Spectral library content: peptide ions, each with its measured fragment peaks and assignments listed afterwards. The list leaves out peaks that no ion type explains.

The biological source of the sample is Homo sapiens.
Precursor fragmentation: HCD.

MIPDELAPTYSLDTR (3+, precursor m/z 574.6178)
102.055[53] imm. E,
104.053[115] imm. M,
136.076[371] imm. Y,
171.113[116] int(PT-CO),
175.119[103] y1,
181.097[58] int(PT-H2O),
185.092[68] int(PD-CO),
199.108[108] int(PT),
213.087[253] int(PD),
215.139[45] int(EL-CO),
217.137[1000] a2,
243.134[47] int(EL),
245.077[53] int(DE),
245.131[192] b2,
276.166[838] y2,
342.129[467] int(PDE),
358.161[69] int(DEL),
391.193[140] y3,
455.213[277] int(IPDE),
467.733[53] y8-H2O 2+,
476.740[190] y8 2+,
504.277[119] y4,
526.250[283] int(PDELA),
586.252[82] b5,
591.309[353] y5,
677.315[45] int(PTYSLD),
699.339[59] b6,
754.372[284] y6,
855.419[165] y7,
934.461[171] y8-H2O,
952.472[461] y8,
1023.511[86] y9
Confidence: 0.99

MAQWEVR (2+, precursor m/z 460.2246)
158.092[76] y1-NH3,
159.092[16] imm. W,
175.090[603] a2,
175.119[426] y1,
200.103[76] int(AQ),
203.084[227] b2,
257.161[73] y2-NH3,
274.187[1000] y2,
286.645[12] y4-NH3 2+,
298.118[128] int(WE-H2O),
303.148[12] a3,
314.116[13] b3-NH3,
316.128[45] int(WE),
331.142[105] b3,
350.181[424] y5-H2O 2+,
385.219[85] y3-H2O,
403.229[312] y3,
426.176[50] int(QWE-H2O),
444.189[15] int(QWE),
572.286[61] y4-NH3,
589.308[896] y4,
699.354[207] y5-H2O,
700.345[364] y5-NH3,
717.366[466] y5,
771.372[12] y6-NH3,
788.403[561] y6
Confidence: 0.99